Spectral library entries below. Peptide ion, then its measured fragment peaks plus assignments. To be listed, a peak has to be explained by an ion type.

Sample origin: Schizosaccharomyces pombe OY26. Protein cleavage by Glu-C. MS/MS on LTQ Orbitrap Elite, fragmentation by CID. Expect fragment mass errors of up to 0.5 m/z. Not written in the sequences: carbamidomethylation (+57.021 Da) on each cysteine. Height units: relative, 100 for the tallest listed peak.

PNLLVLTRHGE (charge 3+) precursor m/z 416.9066
205.0; 11.22 [y2]
212.0; 37.08 [b2]
300.0; 15.24 [y5^2+]
325.1; 17.40 [b3]
342.1; 18.56 [y3]
356.8; 35.64 [y6^2+]
421.2; 6.52 [b4-NH3]
438.2; 22.32 [b4]
462.9; 50.71 [y8^2+]
498.2; 14.40 [y4]
519.3; 100.00 [y9^2+]
523.1; 14.13 [b9^2+]
537.2; 24.12 [b5]
538.3; 9.46 [b5 iso1]
551.4; 17.71 [b10^2+]
576.3; 74.05 [y10^2+]
599.3; 46.43 [y5]
600.3; 16.71 [y5 iso1]
712.3; 32.90 [y6]
713.3; 9.86 [y6 iso1]
811.4; 14.58 [y7]
812.5; 6.66 [y7 iso1]
Confidence in the match: firm

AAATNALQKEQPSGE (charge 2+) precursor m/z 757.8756
292.2; 3.30 [y3]
389.1; 68.02 [y4]
390.3; 7.92 [y4 iso1]
412.2; 3.04 [b5-NH3]
429.3; 2.61 [b5]
482.2; 4.46 [b6-H2O]
483.2; 4.49 [b6-NH3]
484.3; 1.58 [b6-NH3 iso1]
500.3; 8.56 [b6]
517.2; 6.35 [y5]
596.4; 6.48 [b7-NH3]
613.3; 8.01 [b7]
651.5; 2.30 [y12^2+]
724.4; 4.95 [b8-NH3]
725.5; 2.39 [b8-NH3 iso1]
774.4; 28.91 [y7]
775.4; 4.93 [y7 iso1]
869.5; 2.58 [b9]
870.5; 1.37 [b9 iso1]
884.5; 3.99 [y8-H2O]
885.5; 8.93 [y8-NH3]
886.5; 3.74 [y8-NH3 iso1]
902.5; 14.09 [y8]
903.6; 4.43 [y8 iso1]
998.6; 13.65 [b10]
999.6; 4.62 [b10 iso1]
1015.5; 14.92 [y9]
1086.7; 4.80 [y10]
1087.6; 2.48 [y10 iso1]
1108.6; 2.47 [b11-H2O]
1109.5; 8.64 [b11-NH3]
1110.4; 2.86 [b11-NH3 iso1]
1126.6; 100.00 [b11]
1127.6; 44.24 [b11 iso1]
1200.6; 4.55 [y11]
1201.8; 3.06 [y11 iso1]
Confidence in the match: firm

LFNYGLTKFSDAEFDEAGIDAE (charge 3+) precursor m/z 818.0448
334.1; 6.90 [y3]
357.1; 3.50 [b3-H2O]
538.3; 3.53 [b4]
644.0; 4.80 [b11^2+]
743.9; 11.02 [b13^2+]
874.8; 6.56 [b15^2+]
937.4; 4.76 [b8]
939.7; 11.34 [b16^2+]
975.4; 16.15 [b17^2+]
995.3; 11.92 [b18-NH3^2+]
1003.7; 28.64 [b18^2+]
1051.2; 10.15 [b19-H2O^2+]
1060.4; 100.00 [b19^2+]
1084.7; 2.80 [b9]
1117.8; 59.38 [b20^2+]
1144.9; 14.42 [b21-NH3^2+]
Confidence in the match: firm

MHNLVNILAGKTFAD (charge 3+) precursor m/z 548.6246
411.7; 40.81 [y8^2+ or b7^2+]
468.3; 47.47 [y9^2+ or b8^2+]
503.9; 47.84 [b9^2+]
574.7; 19.03 [y11^2+]
581.2; 6.22 [y5]
595.3; 8.63 [b5]
638.3; 92.77 [y6]
639.3; 14.55 [y6 iso1]
709.4; 100.00 [y7 or b6]
755.9; 60.64 [b14^2+]
822.4; 50.51 [y8 or b7]
Confidence in the match: firm